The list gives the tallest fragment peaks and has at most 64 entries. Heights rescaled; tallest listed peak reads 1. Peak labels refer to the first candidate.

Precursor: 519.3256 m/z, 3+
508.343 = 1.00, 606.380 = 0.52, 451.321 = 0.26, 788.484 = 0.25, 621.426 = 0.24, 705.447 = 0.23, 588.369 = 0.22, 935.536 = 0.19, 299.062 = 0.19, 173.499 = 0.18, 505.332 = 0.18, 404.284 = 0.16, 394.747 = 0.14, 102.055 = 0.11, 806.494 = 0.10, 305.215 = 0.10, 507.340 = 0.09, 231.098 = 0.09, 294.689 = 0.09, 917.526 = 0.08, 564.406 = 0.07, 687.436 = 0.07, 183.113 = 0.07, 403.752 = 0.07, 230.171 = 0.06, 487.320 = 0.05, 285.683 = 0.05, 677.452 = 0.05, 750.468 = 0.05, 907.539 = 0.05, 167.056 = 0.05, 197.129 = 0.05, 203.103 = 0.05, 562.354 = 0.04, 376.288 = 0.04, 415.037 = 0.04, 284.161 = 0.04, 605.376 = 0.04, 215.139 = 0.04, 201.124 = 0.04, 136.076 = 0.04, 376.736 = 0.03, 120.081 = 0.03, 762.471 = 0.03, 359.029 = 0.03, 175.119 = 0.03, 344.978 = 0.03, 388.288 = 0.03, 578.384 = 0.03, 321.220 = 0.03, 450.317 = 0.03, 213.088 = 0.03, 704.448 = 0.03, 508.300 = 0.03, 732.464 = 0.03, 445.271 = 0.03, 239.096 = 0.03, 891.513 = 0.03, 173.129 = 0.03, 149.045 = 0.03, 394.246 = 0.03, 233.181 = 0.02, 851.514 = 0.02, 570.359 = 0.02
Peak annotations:
| m/z | ion |
|---|---|
| 451.321 | y1 |
| 508.343 | y2 |
| 621.426 | y3 |
| 750.468 | y4 |
| 851.514 | y5 |
| 404.284 | b1 |
| 505.332 | b2 |
| 606.380 | b3 |
| 705.447 | b4 |
| 806.494 | b5 |
| 935.536 | b6 |
| 732.464 | y4-H2O |
| 487.320 | b2-H2O |
| 588.369 | b3-H2O |
| 687.436 | b4-H2O |
| 788.484 | b5-H2O |
| 917.526 | b6-H2O |
| 376.288 | a1 |
| 578.384 | a3 |
| 677.452 | a4 |
| 907.539 | a6 |
| 173.129 | int. TV-CO |
| 183.113 | int. TV-H2O |
| 201.124 | int. TV |
| 203.103 | int. TT |
| 213.088 | int. TE-H2O |
| 231.098 | int. TE |
| 102.055 | immonium E |
| 305.215 | cleaved tag |
Top hit: [TMTpro]-VTTVTEIGK[TMTpro] (99%)
Mods: a TMTpro tag on the N-terminus and a TMTpro tag on K9; Bonds covered: 8 of 8; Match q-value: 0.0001; Protein match: Coatomer subunit alpha (Copa, Q8CIE6); Protein positions: 1203-1211; Species: Mus musculus; Order not fixed by the main ion series: none

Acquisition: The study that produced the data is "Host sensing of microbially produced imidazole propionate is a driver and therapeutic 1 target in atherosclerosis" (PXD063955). Taxonomy: Mus musculus. Digestion of the proteins employed trypsin. Fragment spectra were generated by HCD and measured on Orbitrap Fusion.